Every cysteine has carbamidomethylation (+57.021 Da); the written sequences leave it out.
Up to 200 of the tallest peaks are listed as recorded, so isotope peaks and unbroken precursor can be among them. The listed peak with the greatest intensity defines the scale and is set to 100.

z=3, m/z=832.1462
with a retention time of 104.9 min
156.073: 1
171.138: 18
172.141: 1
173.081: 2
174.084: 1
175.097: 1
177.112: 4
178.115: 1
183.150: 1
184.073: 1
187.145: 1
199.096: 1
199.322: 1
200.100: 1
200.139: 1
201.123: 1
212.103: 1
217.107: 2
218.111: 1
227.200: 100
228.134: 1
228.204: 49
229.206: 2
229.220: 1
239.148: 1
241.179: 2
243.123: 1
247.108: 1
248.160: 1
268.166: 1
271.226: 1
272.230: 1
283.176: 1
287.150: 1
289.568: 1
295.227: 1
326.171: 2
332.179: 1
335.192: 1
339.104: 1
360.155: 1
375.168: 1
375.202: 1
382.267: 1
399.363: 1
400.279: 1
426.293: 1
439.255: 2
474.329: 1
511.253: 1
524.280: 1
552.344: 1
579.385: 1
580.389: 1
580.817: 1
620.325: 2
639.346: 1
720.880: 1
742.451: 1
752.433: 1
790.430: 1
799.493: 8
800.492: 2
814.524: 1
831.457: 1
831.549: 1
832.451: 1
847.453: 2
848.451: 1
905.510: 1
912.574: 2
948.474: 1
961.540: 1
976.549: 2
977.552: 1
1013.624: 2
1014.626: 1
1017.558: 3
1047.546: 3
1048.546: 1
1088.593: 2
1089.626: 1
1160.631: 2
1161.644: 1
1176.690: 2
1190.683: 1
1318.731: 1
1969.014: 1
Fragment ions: 248.16 (y2), 474.33 (y4), 579.39 (b5), 580.39 (b5 M+1), 742.45 (b6), 799.49 (y7), 800.49 (y7 M+1), 905.51 (b7), 912.57 (y8), 976.55 (b8), 977.55 (b8 M+1), 1013.62 (y9), 1014.63 (y9 M+1), 1089.63 (b9), 1176.69 (y10), 1190.68 (b10), 1318.73 (b11)
Best candidate: [-17.0265]-QILKIYYALTQYTLPLDLITK [0.90]
PTMs: cyclisation to pyroglutamate on the N-terminus
Calculated monoisotopic mass: 2493.4135 Da
Precursor mass error: +1.3 ppm
Explained intensity: 11%
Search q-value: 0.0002
From protein: GH01576p (msk, Q86NK4)
Location: 204-224
Species: Drosophila melanogaster
Order not fixed by the main ion series: Q1-I5, P15-D17, T20-K21

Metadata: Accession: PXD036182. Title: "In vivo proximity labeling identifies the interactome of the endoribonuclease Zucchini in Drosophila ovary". Sample: Drosophila melanogaster. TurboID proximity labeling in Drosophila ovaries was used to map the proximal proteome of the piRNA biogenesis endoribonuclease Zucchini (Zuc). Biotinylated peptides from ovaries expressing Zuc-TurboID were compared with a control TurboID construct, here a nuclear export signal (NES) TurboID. The sample: material: ovary; genotype: transgenic Zucchini-TurboID; treatment: bait: Zucchini-TurboID; extract: streptavidin-enriched biotinylated peptides. The proteins were cleaved with trypsin. The measurements used Orbitrap Eclipse as the mass spectrometer and HCD for fragmentation.